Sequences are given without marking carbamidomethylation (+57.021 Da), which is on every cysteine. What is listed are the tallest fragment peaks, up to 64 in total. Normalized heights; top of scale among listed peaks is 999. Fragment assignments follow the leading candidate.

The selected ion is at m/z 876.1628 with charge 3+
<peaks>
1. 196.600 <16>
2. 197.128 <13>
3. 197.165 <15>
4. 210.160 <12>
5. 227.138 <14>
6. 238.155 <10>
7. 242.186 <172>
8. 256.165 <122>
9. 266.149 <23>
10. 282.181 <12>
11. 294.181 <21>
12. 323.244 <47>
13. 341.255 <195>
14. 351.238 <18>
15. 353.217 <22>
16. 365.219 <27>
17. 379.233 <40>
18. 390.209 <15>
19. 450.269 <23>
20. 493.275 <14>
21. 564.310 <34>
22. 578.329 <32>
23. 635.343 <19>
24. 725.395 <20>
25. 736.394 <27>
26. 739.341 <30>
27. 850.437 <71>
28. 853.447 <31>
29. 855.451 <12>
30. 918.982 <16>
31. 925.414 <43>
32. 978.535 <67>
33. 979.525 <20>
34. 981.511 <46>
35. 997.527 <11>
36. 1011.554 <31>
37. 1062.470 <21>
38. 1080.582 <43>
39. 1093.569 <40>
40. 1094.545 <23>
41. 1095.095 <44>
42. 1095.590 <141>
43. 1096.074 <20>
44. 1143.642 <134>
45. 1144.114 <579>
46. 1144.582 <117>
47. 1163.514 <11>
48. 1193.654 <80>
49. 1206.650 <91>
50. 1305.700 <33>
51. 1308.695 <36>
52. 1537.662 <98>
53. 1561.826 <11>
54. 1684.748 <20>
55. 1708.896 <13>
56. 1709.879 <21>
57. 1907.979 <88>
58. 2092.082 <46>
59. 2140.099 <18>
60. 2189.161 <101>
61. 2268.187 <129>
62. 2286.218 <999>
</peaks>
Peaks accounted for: 2286.218 y21, 341.255 b3, 242.186 b2, 2268.187 y21-H2O, 256.165 int(AIA), 2189.161 y20, 1206.650 y11, 1907.979 y17, 850.437 y8, 978.535 y9, 323.244 b3-H2O, 2092.082 y19, 1095.095 y20++, 379.233 int(PPAI), 1093.569 y10, 564.310 y5, 1305.700 y12, 578.329 int(PPAIAQ), 365.219 y3, 736.394 y7, 450.269 int(PPAIA), 266.149 int(PPA), 353.217 int(PAIA), 294.181 y2, 635.343 y6, 351.238 b7-H2O++, 918.982 y16++, 493.275 y4, 197.128 int(VP), 1708.896 y15, 282.181 int(PAI), 1561.826 y14
Plausible peptides:
- LKVPPAIAQFQQVLDKNTAAQAFK - almost certain, 99%
Formula: C121H196N32O33
Protein: 60S ribosomal protein L8 (SMACR_03419, A0A8S8ZCL8)
Residues: 72-95
Residues the ladder does not order: L1-K2, A6-I7, F23-K24

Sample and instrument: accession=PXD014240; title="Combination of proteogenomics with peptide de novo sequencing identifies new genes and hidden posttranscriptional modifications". Sample species: Sordaria macrospora. Sample details: strain: R19027 (wild type); genotype: wild type; genome: PRJNA391581; material: mycelium; time: 7 days; medium: BMM liquid medium; method: trypsin digestion, pH 8. Digestion: trypsin.